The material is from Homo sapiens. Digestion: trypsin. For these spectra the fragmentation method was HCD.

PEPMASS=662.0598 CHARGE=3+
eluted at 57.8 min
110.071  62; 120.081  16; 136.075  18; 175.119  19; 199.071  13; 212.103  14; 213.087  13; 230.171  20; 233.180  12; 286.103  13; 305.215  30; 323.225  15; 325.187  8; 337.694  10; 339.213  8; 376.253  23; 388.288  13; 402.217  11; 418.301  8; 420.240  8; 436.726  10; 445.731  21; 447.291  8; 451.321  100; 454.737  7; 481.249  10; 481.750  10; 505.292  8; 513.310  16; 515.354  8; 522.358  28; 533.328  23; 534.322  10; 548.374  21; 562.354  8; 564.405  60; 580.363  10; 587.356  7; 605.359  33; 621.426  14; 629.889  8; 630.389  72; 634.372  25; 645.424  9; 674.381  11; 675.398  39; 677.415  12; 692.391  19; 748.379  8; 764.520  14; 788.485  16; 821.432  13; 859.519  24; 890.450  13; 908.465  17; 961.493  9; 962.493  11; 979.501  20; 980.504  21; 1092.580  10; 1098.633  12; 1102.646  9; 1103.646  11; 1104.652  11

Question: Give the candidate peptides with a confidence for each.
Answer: [TMTpro]-AASASESALQTVIK[TMTpro]
Reliability: confident

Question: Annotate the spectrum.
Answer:
451.321,y1
564.405,y2
605.359,b4
305.215,intact tag
376.253,b1
980.504,b8 13C
979.501,b8
692.391,b5
908.465,b7
764.520,y4
821.432,b6
890.450,b7-H2O
674.381,b5-H2O
534.322,b3
1092.580,b9
961.493,b8-H2O
447.291,b2

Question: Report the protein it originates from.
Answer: Laminin subunit alpha-3 (LAMA3, Q16787), residues 2196 to 2209.